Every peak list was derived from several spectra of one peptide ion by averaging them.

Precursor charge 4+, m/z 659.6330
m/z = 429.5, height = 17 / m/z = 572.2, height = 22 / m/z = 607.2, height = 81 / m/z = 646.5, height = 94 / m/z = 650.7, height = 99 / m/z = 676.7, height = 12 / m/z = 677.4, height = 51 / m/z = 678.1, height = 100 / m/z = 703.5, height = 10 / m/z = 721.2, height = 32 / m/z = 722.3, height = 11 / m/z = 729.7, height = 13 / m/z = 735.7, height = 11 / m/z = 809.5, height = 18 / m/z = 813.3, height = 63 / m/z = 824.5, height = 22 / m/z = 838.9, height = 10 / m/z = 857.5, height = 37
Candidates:
#1 (itraq8)-LLDYIK(itraq8)PTLIHIMEN(deam)GR: fairly high
Chemical formula: C106[13C]14H199N29[15N]2O32S; Calculated monoisotopic mass: 2634.5029 Da; Share of listed intensity explained: 67%; Bond coverage: 7 of 16; Order not fixed by the main ion series: L1-D3, P7-I10, H11-I12, E14-R17
Peak labels: 429.5 (y7(2+)); 572.2 (y12(3+)); 607.2 (y5); 646.5 (b3); 677.4 (b12(3+)); 678.1 (b6(2+)); 721.2 (b13(3+)); 809.5 (b4); 824.5 (b9-H2O(2+)); 857.5 (y7)

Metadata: Sample organism: Arabidopsis thaliana. Tandem mass spectra were obtained by CID. The fragment scans are low resolution (about ±0.5 m/z).